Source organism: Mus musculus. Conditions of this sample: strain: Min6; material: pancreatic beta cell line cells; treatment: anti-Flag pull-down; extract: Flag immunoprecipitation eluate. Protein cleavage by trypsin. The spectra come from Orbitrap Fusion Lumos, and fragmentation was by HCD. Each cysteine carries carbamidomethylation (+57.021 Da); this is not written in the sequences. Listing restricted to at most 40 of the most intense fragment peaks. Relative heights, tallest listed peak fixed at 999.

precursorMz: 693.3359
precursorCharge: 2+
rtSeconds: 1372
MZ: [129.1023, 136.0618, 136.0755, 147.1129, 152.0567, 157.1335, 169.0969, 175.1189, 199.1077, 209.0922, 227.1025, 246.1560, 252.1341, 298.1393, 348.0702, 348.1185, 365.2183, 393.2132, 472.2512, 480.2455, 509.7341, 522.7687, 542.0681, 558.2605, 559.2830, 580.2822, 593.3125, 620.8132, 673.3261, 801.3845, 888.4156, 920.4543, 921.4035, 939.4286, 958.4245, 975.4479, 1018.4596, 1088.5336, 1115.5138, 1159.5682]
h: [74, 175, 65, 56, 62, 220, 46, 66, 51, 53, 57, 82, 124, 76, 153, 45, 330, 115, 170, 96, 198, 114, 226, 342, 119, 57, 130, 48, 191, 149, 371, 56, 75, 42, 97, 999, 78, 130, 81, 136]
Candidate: EPAISSQNSPEAR (confidence 0.99)
Monoisotopic mass: 1384.6583 Da; Protein match: Transcription elongation factor A protein 1 (Tcea1, P10711)
Fragment annotation: 169.0969 internal-PA; 175.1189 y1; 199.1077 a2; 209.0922 b2-18; 227.1025 b2; 246.1560 y2; 298.1393 b3; 393.2132 b4-18; 472.2512 y4; 480.2455 b5-18; 559.2830 y5; 673.3261 y6; 801.3845 y7; 888.4156 y8; 958.4245 y9-17; 975.4479 y9; 1088.5336 y10; 1159.5682 y11